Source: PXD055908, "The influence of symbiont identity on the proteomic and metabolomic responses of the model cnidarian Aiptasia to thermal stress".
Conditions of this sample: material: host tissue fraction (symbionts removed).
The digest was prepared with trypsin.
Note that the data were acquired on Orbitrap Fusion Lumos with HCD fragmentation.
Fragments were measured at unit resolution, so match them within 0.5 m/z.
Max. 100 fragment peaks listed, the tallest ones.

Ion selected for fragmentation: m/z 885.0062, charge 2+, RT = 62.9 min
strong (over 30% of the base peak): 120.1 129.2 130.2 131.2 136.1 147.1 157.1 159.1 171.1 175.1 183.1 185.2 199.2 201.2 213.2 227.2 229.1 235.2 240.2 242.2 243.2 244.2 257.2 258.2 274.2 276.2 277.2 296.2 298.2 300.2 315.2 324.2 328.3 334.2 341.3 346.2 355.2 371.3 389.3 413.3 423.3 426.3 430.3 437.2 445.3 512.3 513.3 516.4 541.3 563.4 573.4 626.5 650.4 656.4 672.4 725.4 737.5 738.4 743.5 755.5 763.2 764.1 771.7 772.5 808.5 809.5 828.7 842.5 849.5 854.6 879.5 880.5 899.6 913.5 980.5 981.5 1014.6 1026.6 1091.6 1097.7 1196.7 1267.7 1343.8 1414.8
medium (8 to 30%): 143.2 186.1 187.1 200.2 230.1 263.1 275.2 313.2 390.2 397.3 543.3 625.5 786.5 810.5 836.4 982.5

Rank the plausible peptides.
{"ILQADDVDKVVAIIEK": "almost certain, 99%"}

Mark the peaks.
y1: 147.1
a2: 199.2
b2: 227.2
y2: 276.2
b3: 355.2
y3: 389.3
b4: 426.3
b5: 541.3
y5: 573.4
b12-H2O^2: 625.5
b6: 656.4
y6: 672.4
b7: 755.5
y15^2: 828.7
y8: 899.6
y9: 1014.6
b10: 1097.7
b11: 1196.7
b12: 1267.7
y12: 1343.8
y13: 1414.8